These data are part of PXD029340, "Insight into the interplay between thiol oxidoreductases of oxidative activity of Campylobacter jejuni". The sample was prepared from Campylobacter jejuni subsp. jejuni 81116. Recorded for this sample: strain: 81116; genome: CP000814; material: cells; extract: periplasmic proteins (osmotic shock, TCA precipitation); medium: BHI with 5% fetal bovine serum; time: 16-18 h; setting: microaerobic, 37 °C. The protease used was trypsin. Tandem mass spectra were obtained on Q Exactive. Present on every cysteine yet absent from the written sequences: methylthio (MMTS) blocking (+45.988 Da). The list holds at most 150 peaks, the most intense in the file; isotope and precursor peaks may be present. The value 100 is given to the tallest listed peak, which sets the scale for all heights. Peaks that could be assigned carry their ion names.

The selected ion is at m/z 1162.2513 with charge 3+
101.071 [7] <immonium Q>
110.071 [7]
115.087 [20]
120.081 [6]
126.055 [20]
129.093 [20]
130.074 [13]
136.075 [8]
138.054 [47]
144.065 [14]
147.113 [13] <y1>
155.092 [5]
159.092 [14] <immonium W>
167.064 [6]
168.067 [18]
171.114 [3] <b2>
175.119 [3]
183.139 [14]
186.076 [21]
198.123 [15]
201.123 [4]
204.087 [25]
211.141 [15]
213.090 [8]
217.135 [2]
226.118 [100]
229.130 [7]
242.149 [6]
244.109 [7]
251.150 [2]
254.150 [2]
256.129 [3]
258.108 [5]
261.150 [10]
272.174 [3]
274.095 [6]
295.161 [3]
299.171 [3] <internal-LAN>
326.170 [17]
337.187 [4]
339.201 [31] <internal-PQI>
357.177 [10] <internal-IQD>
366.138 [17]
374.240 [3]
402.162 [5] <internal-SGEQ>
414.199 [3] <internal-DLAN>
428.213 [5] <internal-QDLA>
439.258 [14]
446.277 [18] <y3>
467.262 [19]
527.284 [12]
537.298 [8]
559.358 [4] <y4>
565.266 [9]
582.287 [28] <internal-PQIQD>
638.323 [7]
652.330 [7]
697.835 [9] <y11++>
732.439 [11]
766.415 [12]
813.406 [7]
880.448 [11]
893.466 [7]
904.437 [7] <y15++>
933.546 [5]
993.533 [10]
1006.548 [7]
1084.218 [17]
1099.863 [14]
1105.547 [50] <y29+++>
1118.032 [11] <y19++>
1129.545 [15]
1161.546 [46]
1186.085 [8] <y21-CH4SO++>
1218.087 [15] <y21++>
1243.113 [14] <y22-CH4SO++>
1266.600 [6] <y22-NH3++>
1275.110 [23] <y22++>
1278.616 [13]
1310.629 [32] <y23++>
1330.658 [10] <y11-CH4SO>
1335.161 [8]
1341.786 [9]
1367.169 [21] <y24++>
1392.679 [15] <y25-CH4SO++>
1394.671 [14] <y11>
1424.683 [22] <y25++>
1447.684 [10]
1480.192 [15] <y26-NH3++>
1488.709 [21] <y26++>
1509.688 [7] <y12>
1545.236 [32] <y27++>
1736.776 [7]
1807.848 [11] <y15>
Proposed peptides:
#1 AVPQIQDLANISGEQIANIDSSNM[+15.9949]RDEIWLK	confident
Modifications: oxidation on M24
Molecular formula: C149H242N42O52S
Error: +0.5 ppm
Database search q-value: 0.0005
Neutral mass: 3483.732 Da
Residues the ladder does not order: A1-V2, P3-Q4, I11-S12, G13-I16, A17-I19, S21-E27, W29-L30